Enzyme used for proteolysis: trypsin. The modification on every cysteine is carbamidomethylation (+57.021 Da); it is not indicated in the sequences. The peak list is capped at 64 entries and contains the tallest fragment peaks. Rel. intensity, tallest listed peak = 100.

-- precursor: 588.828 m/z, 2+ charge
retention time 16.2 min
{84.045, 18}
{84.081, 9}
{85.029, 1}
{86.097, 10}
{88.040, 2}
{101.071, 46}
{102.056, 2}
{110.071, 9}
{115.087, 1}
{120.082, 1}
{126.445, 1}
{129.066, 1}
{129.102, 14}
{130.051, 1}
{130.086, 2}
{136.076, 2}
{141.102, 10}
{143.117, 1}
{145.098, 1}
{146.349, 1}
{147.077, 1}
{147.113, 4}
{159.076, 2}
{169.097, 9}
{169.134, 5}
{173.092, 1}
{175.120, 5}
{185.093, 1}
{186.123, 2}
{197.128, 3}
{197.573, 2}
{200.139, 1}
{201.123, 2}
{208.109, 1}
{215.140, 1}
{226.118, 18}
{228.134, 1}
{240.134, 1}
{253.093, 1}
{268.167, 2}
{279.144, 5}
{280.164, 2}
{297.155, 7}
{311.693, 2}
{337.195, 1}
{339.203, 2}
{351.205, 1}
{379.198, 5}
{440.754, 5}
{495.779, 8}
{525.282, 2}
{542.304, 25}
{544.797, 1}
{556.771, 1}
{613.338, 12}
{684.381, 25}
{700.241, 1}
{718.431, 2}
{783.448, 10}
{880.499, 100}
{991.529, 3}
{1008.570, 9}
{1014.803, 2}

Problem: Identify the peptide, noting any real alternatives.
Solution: APQPVAAPAAQR
How sure: 99%

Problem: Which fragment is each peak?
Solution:
| m/z | ion |
|---|---|
| 84.045 | immonium Q-NH3 |
| 101.071 | immonium Q |
| 141.102 | a2 |
| 169.097 | b2 |
| 169.134 | int. PV-CO |
| 175.120 | y1 |
| 197.128 | int. PV |
| 226.118 | int. PQ |
| 240.134 | int. AAP |
| 268.167 | int. PVA |
| 279.144 | b3-H2O |
| 297.155 | b3 |
| 339.203 | int. PVAA |
| 440.754 | y9 2+ |
| 525.282 | y5-NH3 |
| 542.304 | y5 |
| 544.797 | y11-NH3 2+ |
| 613.338 | y6 |
| 684.381 | y7 |
| 783.448 | y8 |
| 880.499 | y9 |
| 991.529 | y10-NH3 |
| 1008.570 | y10 |

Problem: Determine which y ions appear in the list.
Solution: y1, y5, y6, y7, y8, y9 and y10.

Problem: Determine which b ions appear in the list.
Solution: b2 and b3.

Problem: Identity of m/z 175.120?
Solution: That peak, m/z 175.120, is y1: the last residue (R), charge 1+.